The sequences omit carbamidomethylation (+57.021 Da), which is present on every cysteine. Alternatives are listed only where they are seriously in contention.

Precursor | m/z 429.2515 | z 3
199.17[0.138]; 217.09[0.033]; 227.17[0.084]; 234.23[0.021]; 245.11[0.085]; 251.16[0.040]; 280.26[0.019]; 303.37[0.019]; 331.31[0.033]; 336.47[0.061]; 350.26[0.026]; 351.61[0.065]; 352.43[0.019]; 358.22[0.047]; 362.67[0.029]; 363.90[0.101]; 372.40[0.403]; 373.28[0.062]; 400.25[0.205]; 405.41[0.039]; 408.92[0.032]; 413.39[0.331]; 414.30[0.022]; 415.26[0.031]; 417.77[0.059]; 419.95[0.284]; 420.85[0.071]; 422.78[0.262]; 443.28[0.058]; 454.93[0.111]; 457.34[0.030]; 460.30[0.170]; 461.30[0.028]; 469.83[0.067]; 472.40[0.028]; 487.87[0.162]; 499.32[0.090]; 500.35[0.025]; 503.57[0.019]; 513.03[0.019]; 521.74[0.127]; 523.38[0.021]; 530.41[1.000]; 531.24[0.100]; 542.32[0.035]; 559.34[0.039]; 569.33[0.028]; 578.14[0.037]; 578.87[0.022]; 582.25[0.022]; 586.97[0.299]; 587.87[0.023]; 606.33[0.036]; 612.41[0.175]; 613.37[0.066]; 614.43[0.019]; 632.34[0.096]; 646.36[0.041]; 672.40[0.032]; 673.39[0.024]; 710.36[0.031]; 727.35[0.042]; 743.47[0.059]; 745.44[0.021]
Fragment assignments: 331.31 y3 | 460.30 y4 | 559.34 y5 | 530.41 y9 2+ | 586.97 y10 2+ | 227.17 b2 | 727.35 b6 | 413.39 b7 2+ | 199.17 a2 | 461.30 y4 isotope
Ranked matches:
1. LIKEENVEALK - very strong, 99%
PTMs: none; Precursor mass error: +2.9 ppm; Bond coverage: 5 of 10; Precursor neutral mass: 1284.733 Da; Residues the ladder does not order: K3-N6, A9-K11

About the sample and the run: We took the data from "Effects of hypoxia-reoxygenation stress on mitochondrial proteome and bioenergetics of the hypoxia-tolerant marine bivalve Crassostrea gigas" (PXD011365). The material is from Magallana gigas. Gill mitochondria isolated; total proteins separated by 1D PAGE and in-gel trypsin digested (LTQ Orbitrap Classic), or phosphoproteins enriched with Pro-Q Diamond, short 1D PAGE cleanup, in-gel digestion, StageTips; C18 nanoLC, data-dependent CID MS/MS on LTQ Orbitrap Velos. Conditions of this sample: material: gill mitochondria; extract: phosphoprotein-enriched mitochondrial proteins. Protease for the digest: trypsin. Fragments were measured at unit resolution, so match them within 0.5 m/z.